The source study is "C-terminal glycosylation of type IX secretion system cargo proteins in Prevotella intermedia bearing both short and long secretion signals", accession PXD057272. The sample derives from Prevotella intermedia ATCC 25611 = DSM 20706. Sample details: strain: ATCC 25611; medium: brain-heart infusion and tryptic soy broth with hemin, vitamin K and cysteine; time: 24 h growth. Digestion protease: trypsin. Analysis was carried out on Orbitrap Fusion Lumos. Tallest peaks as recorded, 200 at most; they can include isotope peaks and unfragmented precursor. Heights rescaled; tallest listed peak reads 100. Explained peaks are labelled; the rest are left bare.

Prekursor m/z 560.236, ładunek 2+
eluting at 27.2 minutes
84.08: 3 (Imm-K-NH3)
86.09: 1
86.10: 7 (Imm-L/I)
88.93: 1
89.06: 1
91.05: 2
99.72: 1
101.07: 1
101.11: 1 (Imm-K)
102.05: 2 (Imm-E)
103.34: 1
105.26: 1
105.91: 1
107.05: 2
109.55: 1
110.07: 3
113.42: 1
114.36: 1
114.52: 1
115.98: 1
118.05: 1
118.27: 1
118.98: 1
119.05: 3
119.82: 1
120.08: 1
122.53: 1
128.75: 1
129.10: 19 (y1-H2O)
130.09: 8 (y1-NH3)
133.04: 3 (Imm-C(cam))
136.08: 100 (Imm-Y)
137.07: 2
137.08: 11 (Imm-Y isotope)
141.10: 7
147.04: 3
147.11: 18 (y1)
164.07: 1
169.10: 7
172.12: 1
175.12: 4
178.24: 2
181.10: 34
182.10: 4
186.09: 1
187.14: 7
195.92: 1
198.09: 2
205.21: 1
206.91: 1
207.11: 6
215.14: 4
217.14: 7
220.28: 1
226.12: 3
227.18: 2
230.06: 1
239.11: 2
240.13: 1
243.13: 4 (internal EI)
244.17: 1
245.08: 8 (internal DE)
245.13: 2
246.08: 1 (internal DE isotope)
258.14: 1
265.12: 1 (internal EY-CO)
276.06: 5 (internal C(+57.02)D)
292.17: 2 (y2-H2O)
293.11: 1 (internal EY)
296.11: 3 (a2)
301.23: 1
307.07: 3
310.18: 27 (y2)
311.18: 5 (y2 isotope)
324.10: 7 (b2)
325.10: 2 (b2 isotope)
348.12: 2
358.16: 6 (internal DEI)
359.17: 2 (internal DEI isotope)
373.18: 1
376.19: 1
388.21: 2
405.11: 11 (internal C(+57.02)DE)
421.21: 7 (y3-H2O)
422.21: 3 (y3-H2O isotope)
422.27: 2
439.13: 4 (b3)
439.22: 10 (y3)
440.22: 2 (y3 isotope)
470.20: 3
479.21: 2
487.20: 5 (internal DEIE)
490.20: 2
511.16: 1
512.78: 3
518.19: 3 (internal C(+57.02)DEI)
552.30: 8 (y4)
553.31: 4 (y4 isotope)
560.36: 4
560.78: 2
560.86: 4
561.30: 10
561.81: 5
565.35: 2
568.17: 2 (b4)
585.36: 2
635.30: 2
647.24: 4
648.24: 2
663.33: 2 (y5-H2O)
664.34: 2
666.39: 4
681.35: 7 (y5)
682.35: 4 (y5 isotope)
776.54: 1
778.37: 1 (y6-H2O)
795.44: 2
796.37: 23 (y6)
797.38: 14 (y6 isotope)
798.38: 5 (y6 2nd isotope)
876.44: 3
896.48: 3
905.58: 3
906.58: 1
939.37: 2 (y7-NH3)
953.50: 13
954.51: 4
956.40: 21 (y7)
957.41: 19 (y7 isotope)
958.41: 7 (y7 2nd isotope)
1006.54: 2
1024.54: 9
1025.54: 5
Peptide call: YC(+57.02)DEIEYK
Chance of being right: 99%
Competing matches: none close
Theoretical neutral mass: 1118.4590 Da
Matched intensity: 63%
Precursor neutral mass: 1118.457 Da
Likely co-fragmented peptide: TLEKIIFKK (2+), giving b2 215.14, y3 422.27, b5 585.36, y6 776.54, y7 905.58